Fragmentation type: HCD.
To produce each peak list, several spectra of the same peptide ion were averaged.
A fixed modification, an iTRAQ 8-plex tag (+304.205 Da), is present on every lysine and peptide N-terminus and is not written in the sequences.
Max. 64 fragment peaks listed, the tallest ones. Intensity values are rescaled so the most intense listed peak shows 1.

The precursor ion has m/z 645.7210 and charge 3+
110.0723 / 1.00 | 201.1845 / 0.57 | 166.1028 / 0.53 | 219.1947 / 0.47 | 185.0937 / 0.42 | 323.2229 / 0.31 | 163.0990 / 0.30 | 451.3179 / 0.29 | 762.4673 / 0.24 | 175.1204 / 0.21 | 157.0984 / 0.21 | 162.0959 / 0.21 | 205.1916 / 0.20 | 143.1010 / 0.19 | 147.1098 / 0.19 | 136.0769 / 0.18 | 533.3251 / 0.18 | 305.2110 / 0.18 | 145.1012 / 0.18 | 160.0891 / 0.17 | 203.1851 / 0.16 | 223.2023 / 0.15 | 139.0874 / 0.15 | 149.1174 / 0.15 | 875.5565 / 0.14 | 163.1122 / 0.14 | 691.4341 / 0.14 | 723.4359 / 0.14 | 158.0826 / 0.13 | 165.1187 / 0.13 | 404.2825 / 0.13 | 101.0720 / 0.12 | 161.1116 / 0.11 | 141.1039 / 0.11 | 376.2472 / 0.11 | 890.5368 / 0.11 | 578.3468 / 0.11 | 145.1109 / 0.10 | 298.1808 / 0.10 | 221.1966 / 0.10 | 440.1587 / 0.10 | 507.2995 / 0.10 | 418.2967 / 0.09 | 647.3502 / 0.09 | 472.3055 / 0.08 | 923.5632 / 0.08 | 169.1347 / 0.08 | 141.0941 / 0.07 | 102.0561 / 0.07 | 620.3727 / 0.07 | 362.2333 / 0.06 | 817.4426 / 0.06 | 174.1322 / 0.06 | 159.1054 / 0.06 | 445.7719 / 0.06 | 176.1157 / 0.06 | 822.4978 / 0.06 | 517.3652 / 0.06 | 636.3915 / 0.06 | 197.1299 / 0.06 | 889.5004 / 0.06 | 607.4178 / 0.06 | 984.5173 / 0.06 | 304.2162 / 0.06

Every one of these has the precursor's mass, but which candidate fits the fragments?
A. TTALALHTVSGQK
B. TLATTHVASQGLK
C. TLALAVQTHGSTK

A. Matched b and y ions stand at 10 for A, 2 for B and 2 for C.

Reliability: high, 99%
Annotation: 451.3179: y1, 636.3915: y3, 723.4359: y4, 822.4978: y5, 923.5632: y6, 507.2995: b2, 578.3468: b3, 691.4341: b4, 762.4673: b5, 875.5565: b6, 101.0720: immonium Q, 110.0723: immonium H, 305.2110: intact tag